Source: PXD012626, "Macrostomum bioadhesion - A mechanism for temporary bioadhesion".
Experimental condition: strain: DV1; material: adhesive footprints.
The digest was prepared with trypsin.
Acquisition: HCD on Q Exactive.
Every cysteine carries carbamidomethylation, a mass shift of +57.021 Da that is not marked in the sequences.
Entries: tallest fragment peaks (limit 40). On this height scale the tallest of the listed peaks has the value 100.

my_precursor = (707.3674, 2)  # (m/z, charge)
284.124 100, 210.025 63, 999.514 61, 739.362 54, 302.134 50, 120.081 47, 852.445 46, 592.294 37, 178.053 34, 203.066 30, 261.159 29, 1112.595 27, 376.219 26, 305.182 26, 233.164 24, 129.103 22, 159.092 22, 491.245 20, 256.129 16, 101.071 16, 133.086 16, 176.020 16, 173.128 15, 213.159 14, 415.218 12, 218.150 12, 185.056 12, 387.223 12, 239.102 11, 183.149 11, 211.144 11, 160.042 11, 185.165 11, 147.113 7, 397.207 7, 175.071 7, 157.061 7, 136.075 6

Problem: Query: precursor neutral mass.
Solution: Taking the proton mass 1.00728 off the m/z and then multiplying by 2 gives 1412.720 Da.

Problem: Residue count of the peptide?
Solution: It contains 13 residues.

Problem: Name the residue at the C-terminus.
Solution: K, that is, lysine.

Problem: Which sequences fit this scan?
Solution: N(+0.98)SVLFLFTDASAK
Reliability: high
Competing matches: nothing close

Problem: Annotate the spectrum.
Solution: y1 147.113, y2 218.150, y3 305.182, y4 376.219, y5 491.245, y6 592.294, y7 739.362, y8 852.445, y9 999.514, y10 1112.595, b2 203.066, b3 302.134, b4 415.218, y1-H2O 129.103, b2-H2O 185.056, b3-H2O 284.124, b4-H2O 397.207, a2 175.071, a4 387.223, int. VL-CO 185.165, int. VL 213.159, int. LF-CO 233.164, int. LF 261.159, imm F 120.081

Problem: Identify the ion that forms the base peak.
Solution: Assignment for m/z 284.124: b3-H2O, i.e. the first 3 residues (NSV), charge 1+ after loss of water.